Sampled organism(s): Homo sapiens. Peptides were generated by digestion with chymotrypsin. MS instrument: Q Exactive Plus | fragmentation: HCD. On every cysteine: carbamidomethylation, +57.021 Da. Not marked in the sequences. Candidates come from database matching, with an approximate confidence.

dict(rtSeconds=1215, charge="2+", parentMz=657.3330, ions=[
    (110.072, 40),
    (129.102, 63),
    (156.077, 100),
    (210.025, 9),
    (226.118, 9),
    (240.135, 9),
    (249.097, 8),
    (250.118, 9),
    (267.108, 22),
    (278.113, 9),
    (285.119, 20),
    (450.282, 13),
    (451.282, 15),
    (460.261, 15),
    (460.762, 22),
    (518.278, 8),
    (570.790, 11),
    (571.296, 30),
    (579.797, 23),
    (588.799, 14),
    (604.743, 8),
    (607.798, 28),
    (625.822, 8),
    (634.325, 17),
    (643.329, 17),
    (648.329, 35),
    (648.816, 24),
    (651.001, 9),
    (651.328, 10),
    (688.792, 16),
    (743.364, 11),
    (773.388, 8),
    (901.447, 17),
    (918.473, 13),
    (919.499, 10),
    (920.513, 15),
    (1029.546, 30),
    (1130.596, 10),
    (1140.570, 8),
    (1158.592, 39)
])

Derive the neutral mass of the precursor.
First m/z − 1.00728, then × 2: 1312.651 Da.

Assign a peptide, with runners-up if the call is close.
RIWDTTQKEH (firm)

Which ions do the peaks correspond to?
imm(H) 110.072, y1 156.077, y2-H2O 267.108, y2 285.119, b9-H2O++ 570.790, b4 571.296, b9++ 579.797, p-H2O++ 648.329, p-NH3++ 648.816, y6 743.364, b6 773.388, b7 901.447, b8 1029.546, a9 1130.596, b9-H2O 1140.570, b9 1158.592

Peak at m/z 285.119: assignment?
m/z: 285.119 | Ion: y2 | Description: the last 2 residues (EH), charge 1+

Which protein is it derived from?
WD repeat-containing protein 1 (WDR1, O75083), residues 83 to 92.